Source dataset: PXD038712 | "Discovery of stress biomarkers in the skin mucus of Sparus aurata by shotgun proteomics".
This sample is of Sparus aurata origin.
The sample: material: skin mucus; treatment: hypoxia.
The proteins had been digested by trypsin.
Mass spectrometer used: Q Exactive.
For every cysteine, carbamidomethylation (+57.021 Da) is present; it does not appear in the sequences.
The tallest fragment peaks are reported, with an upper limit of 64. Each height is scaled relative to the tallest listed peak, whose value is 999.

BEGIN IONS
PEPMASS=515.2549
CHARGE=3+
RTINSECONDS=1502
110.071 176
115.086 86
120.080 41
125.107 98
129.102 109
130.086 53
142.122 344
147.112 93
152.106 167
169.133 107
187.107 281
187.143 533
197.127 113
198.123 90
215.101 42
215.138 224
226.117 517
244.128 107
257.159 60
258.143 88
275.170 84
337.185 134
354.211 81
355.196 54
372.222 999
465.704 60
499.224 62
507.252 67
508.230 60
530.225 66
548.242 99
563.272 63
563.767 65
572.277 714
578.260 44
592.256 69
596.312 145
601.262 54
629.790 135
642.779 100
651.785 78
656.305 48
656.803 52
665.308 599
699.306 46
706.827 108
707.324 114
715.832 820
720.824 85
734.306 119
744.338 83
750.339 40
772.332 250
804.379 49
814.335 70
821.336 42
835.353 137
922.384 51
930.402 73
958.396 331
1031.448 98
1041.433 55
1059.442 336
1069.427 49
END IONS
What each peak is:
mz,ion
147.112,y1
275.170,y2
372.222,y3
596.312,y5
572.277,y9++
629.790,y10++
665.308,y11++
715.832,y12++
215.138,b2
129.102,y1-H2O
130.086,y1-NH3
257.159,y2-H2O
258.143,y2-NH3
354.211,y3-H2O
355.196,y3-NH3
563.272,y9-H2O++
563.767,y9-NH3++
656.305,y11-H2O++
706.827,y12-H2O++
707.324,y12-NH3++
197.127,b2-H2O
187.143,a2
198.123,internal PQ-CO
226.117,internal PQ
548.242,internal DFRE
110.071,Imm-H
120.080,Imm-F
656.803,y11-H2O++ isotope
First choice: LTADFREDSHPQK (confident, 99%)
Error: +0.1 ppm | Matched intensity: 61% | Bonds covered: 8 of 12 | Protein: Aspartate aminotransferase (GOT1, A0A671WT87) | Species: Sparus aurata | Residues the ladder does not order: F5-D8, S9-H10